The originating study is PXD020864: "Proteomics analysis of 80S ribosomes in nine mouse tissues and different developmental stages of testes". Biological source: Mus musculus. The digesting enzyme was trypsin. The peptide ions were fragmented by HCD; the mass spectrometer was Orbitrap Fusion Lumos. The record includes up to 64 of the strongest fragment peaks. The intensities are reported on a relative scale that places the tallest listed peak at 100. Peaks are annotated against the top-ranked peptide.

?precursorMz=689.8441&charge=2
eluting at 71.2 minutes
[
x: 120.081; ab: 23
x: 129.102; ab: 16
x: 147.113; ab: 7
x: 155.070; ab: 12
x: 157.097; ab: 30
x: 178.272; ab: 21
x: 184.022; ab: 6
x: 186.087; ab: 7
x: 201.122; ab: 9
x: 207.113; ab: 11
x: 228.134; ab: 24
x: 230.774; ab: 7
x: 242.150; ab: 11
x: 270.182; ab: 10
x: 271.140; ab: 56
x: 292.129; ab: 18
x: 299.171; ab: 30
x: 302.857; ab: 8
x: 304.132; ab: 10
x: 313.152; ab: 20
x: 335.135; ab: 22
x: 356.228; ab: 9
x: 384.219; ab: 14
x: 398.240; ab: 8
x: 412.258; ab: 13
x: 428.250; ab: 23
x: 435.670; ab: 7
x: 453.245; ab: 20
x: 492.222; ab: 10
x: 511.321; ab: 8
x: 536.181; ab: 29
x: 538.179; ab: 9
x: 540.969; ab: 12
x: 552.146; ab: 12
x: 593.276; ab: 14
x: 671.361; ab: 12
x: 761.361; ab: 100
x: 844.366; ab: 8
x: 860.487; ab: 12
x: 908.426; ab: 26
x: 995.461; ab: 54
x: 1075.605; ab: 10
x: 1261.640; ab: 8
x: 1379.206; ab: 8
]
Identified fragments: 147.113 [y1], 492.222 [y4], 593.276 [y5], 761.361 [y7], 908.426 [y8], 995.461 [y9], 157.097 [b1], 271.140 [b2], 384.219 [b3], 453.245 [b4-H2O], 129.102 [a1], 356.228 [a3], 201.122 [internal IS], 228.134 [internal NI], 120.081 [immonium F]
Peptide call: [Carbamyl]-LNISFPATGC[Carbamidomethyl]QK
Posterior probability: 0.90
Other candidates: nothing close
Share of listed intensity explained: 52%
Bond coverage: 8 of 11
Measured neutral mass: 1377.674 Da
Residues the ladder does not order: P6-A7, G9-Q11